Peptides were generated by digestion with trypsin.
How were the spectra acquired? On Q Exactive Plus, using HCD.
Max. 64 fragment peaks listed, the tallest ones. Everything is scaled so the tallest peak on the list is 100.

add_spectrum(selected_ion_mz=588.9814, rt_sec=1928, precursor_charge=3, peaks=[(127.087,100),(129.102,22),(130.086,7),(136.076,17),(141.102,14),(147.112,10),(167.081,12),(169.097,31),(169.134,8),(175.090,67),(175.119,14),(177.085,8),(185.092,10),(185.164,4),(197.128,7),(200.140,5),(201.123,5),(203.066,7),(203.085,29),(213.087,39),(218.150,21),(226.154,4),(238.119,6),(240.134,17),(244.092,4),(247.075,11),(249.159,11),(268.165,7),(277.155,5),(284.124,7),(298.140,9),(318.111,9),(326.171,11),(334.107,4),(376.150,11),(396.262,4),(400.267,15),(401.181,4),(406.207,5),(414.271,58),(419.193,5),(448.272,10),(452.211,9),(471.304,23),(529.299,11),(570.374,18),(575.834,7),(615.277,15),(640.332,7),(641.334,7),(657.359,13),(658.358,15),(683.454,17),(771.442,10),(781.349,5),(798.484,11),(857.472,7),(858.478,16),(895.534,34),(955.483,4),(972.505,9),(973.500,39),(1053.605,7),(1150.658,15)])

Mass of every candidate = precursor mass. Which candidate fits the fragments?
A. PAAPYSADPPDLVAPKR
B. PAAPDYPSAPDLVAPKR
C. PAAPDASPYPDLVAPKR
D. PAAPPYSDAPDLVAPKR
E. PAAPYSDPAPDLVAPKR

Pick B, PAAPDYPSAPDLVAPKR.

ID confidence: 0.99
Fragment matches: Imm-Y (136.076), a2 (141.102), b2 (169.097), y1 (175.119), b3 (240.134), internal VAP (268.165), internal APD (284.124), internal PDL (326.171), internal PDY (376.150), internal VAPK (396.262), y3 (400.267), internal YPSA (419.193), y8++ (448.272), b5 (452.211), y4 (471.304), y5 (570.374), y11++ (575.834), b6 (615.277), y12++ (657.359), y6 (683.454), b8-H2O (781.349), y7 (798.484), y8 (895.534), y10 (1053.605), y11 (1150.658)